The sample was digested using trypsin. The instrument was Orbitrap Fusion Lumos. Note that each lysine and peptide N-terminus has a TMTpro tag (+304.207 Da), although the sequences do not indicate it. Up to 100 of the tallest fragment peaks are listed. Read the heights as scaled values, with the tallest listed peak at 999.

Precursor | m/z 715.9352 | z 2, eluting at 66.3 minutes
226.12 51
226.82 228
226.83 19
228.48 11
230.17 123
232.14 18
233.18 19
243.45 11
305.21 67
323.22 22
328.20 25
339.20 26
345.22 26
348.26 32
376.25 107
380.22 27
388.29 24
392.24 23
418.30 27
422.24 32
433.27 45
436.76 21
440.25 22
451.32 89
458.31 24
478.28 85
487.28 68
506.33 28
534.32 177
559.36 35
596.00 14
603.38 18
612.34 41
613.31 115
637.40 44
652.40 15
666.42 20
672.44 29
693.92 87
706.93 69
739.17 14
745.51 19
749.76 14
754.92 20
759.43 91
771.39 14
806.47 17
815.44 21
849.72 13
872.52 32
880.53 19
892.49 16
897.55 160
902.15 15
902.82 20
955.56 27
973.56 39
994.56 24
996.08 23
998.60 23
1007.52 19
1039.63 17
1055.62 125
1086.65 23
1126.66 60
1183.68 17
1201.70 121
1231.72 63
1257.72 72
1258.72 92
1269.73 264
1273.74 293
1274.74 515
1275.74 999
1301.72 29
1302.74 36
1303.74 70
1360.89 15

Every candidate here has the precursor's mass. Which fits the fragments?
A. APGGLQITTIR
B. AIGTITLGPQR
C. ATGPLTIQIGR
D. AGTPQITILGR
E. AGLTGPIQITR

Candidate D: AGTPQITILGR.

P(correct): 99%
Peak assignments:
m/z 534.32: b3
m/z 897.55: y8
m/z 1055.62: y10
m/z 376.25: b1
m/z 759.43: b5
m/z 706.93: p-H2O 2+
m/z 305.21: intact tag
m/z 433.27: b2
m/z 973.56: b7
m/z 559.36: y5
m/z 348.26: a1
m/z 872.52: b6
m/z 672.44: y6
m/z 506.33: a3
m/z 955.56: b7-H2O
m/z 345.22: y3
m/z 339.20: int PQI
m/z 328.20: y3-NH3
m/z 458.31: y4
m/z 1086.65: b8
m/z 998.60: y9
m/z 440.25: int TPQI
m/z 666.42: int PQITIL
m/z 880.53: y8-NH3
m/z 232.14: y2